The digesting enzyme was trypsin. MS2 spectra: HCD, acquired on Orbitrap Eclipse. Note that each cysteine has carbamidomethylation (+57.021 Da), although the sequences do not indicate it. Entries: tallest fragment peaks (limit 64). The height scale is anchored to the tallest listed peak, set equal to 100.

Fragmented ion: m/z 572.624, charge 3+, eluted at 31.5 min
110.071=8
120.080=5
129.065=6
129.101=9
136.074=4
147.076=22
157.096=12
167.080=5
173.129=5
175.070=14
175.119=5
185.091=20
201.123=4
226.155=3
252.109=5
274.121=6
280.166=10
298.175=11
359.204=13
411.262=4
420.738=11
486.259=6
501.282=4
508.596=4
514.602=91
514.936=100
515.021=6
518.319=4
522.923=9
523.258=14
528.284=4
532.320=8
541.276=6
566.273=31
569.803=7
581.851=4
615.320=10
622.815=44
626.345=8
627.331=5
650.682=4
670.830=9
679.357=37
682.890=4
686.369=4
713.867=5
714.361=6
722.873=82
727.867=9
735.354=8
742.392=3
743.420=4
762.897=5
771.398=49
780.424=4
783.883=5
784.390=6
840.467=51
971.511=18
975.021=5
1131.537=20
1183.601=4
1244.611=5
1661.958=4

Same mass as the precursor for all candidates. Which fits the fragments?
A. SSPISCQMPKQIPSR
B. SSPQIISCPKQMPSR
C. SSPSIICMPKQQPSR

Answer: C
The b and y ions that match come to 8 for A, 7 for B and 17 for C.

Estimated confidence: very high
Fragment annotation:
* 175.119 = y1+
* 359.204 = y3+
* 615.320 = y5+
* 743.420 = y6+
* 840.467 = y7+
* 420.738 = y7++
* 971.511 = y8+
* 486.259 = y8++
* 1131.537 = y9+
* 566.273 = y9++
* 1244.611 = y10+
* 622.815 = y10++
* 679.357 = y11++
* 722.873 = y12++
* 771.398 = y13++
* 514.602 = y13+++
* 175.070 = b2+
* 727.867 = b13++
* 713.867 = y12-H2O++
* 714.361 = y12-NH3++
* 147.076 = a2+
* 157.096 = SP-CO internal
* 167.080 = SP-H2O internal
* 173.129 = SI-CO internal
* 185.091 = SP internal
* 201.123 = SI internal
* 226.155 = PK internal
* 274.121 = IC internal
* 280.166 = PSI-H2O internal
* 298.175 = PSI internal
* 411.262 = PSII internal
* 514.936 = y13+++ 13C